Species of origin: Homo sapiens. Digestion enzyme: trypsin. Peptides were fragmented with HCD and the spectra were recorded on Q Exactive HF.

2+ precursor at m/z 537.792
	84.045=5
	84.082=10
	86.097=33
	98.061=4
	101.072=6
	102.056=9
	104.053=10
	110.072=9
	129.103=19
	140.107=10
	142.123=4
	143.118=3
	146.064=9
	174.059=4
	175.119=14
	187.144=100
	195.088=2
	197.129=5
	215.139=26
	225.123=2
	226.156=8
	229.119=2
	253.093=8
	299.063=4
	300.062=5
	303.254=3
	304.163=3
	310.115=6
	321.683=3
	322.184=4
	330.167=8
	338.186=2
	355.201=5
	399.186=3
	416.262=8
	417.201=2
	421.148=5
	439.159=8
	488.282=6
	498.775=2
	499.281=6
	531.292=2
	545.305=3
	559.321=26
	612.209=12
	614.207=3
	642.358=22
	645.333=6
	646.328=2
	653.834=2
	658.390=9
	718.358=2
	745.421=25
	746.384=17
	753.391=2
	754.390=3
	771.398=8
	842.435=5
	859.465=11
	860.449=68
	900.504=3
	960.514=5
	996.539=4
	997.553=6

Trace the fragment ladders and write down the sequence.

A precursor at m/z 537.792 with charge 2+ means a neutral mass of 1073.569 Da.

y series, C-terminal residue first, counted from water plus a proton (19.018):
y1 175.119: +156.101 = R
y2 304.163: +129.044 = E
y ion 488.282: +184.119 = a mass that would fit A + L/I
y ion 559.321: +71.039 = A
y ion 658.390: +99.069 = V
y ion 745.421: +87.031 = S
y ion 860.449: +115.028 = D
MH+ - last y ion: 214.13 = a mass that would fit L/I + T

b ladder from the N-terminus, baseline proton = 1.007:
b2 215.139: +214.132 = a mass that would fit L/I + T
b3 330.167: +115.028 = D
b4 417.201: +87.034 = S

These singly charged ions give only part of the sequence: <214.132>DSVA<184.119>ER.

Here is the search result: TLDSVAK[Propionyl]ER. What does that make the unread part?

214.132 Da is TL, whose residues add up to 214.132.
184.119 Da is K[Propionyl], whose residues add up to 184.121.
Its calculated mass is 1073.572 Da, and the precursor gives 1073.569.

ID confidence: highly likely, 90%
Ions assigned: 175.119 [y1], 304.163 [y2], 488.282 [y3], 559.321 [y4], 658.390 [y5], 745.421 [y6], 860.449 [y7], 215.139 [b2], 330.167 [b3], 417.201 [b4], 842.435 [y7-H2O], 197.129 [b2-H2O], 399.186 [b4-H2O], 187.144 [a2], 229.119 [int. LD], 84.045 [imm E-H2O], 86.097 [imm L/I], 102.056 [imm E]